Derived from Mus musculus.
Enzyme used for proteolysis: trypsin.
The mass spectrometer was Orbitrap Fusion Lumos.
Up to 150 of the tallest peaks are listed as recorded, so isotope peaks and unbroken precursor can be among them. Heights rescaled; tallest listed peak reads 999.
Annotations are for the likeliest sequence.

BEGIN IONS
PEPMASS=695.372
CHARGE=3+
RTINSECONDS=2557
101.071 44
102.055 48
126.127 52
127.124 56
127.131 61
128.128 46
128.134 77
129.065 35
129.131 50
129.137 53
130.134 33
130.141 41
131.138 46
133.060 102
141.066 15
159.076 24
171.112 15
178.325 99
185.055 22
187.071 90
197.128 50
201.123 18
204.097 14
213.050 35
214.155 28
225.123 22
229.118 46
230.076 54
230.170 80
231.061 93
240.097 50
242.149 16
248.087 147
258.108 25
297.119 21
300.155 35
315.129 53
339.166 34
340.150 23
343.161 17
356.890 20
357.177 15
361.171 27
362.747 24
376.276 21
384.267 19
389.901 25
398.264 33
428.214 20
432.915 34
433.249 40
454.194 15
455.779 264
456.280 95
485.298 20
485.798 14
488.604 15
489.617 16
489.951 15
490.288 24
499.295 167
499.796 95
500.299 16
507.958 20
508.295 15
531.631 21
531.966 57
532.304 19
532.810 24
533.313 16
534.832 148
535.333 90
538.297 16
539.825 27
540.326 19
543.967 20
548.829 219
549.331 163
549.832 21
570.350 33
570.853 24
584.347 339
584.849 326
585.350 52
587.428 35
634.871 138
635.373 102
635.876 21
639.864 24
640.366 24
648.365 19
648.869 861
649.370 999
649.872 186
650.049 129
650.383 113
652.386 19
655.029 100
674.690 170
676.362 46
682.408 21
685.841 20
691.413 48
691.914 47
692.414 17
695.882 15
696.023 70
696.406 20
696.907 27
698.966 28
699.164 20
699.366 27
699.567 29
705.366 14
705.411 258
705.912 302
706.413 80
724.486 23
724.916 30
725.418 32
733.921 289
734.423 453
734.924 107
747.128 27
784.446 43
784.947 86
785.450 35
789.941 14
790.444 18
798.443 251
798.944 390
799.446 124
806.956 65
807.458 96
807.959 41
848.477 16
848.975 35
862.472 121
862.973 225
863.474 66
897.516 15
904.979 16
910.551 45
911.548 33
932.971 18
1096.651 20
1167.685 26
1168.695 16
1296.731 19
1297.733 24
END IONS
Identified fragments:
133.060 → y(1)
248.087 → y(2)
361.171 → y(3)
587.428 → b(1)
724.486 → b(2)
362.747 → b(2)++
398.264 → b(3)++
910.551 → b(4)
455.779 → b(4)++
499.295 → b(5)++
1096.651 → b(6)
548.829 → b(6)++
1167.685 → b(7)
584.347 → b(7)++
1296.731 → b(8)
648.869 → b(8)++
705.411 → b(9)++
733.921 → b(10)++
798.443 → b(11)++
862.472 → b(12)++
230.076 → y(2)-H2O
231.061 → y(2)-NH3
343.161 → y(3)-H2O
490.288 → b(5)-H2O++
539.825 → b(6)-H2O++
639.864 → b(8)-H2O++
724.916 → b(10)-H2O++
159.076 → int AD-CO
171.112 → int VA
187.071 → int AD
201.123 → int ID-CO
214.155 → int QI-CO
229.118 → int ID
240.097 → int EQ-H2O
242.149 → int QI
258.108 → int EQ
297.119 → int GEQ-H2O
300.155 → int VAE
315.129 → int GEQ
357.177 → int QID
428.214 → int LGEQ
101.071 → imm(Q)
102.055 → imm(E)
230.170 → cleaved tag
126.127 → reporter ion
127.124 → reporter ion
127.131 → reporter ion
128.128 → reporter ion
128.134 → reporter ion
129.131 → reporter ion
129.137 → reporter ion
130.134 → reporter ion
130.141 → reporter ion
131.138 → reporter ion
456.280 → b(4)++ M+1
499.796 → b(5)++ M+1
500.299 → b(5)++ M+2
540.326 → b(6)-H2O++ M+1
549.331 → b(6)++ M+1
549.832 → b(6)++ M+2
584.849 → b(7)++ M+1
585.350 → b(7)++ M+2
640.366 → b(8)-H2O++ M+1
649.370 → b(8)++ M+1
649.872 → b(8)++ M+2
705.912 → b(9)++ M+1
706.413 → b(9)++ M+2
725.418 → b(10)-H2O++ M+1
734.423 → b(10)++ M+1
734.924 → b(10)++ M+2
798.944 → b(11)++ M+1
799.446 → b(11)++ M+2
862.973 → b(12)++ M+1
863.474 → b(12)++ M+2
911.548 → b(4) M+1
1168.695 → b(7) M+1
1297.733 → b(8) M+1
Potential peptides:
1) [TMT6plex]-K[TMT6plex]HADSVAELGEQIDN [firm]
Modified residues: a TMT 6/10/11-plex tag on the N-terminus and a TMT 6/10/11-plex tag on K1
Formula: C83[13C]8H148N22[15N]2O31
Theoretical neutral mass: 2083.0951 Da
Backbone bonds with an ion: 14 of 14
Specificity: one end was not made by the enzyme
Residues whose order the peaks leave open: none